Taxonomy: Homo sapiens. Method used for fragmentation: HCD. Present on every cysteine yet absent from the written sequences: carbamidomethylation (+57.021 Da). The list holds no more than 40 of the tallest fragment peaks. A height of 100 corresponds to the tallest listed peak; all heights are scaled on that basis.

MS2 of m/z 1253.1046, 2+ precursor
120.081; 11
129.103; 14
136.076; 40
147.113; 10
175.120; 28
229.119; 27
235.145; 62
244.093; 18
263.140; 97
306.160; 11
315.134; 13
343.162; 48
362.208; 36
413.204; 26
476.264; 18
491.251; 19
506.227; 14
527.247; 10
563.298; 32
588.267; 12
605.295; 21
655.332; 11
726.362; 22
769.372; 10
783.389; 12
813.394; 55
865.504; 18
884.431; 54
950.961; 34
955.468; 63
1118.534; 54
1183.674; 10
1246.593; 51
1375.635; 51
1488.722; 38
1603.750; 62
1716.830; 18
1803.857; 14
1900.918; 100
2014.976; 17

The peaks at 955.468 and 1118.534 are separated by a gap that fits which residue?
Taking the difference yields 163.066, in agreement with tyrosine (Y), residue mass 163.063.

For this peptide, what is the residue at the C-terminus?
Arginine [R].

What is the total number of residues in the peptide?
The peptide is 22 residues long.

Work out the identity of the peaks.
175.12 y1 +R, 306.16 y2 +M, 476.26 y4 +GL, 563.30 y5 +S, 726.36 y6 +Y, 813.39 y7 +S, 884.43 y8 +A, 955.47 y9 +A, 1118.53 y10 +Y, 1246.59 y11 +Q, 1375.64 y12 +E, 1488.72 y13 +L, 1603.75 y14 +D, 1716.83 y15 +L, 1803.86 y16 +S, 1900.92 y17 +P, 950.96 y17 2+, 2014.98 y18 +N, 263.14 b2 +YV, 362.21 b3 +V, 491.25 b4 +E, 605.30 b5 +N, 588.27 b5-NH3, 235.15 a2, 229.12 int(VE), 244.09 int(EN), 343.16 int(VEN), 413.20 int(PSLD), 655.33 int(PSLDLE), 136.08 imm(Y)

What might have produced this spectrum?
{"YVVENPSLDLEQYAASYSGLMR": 0.99}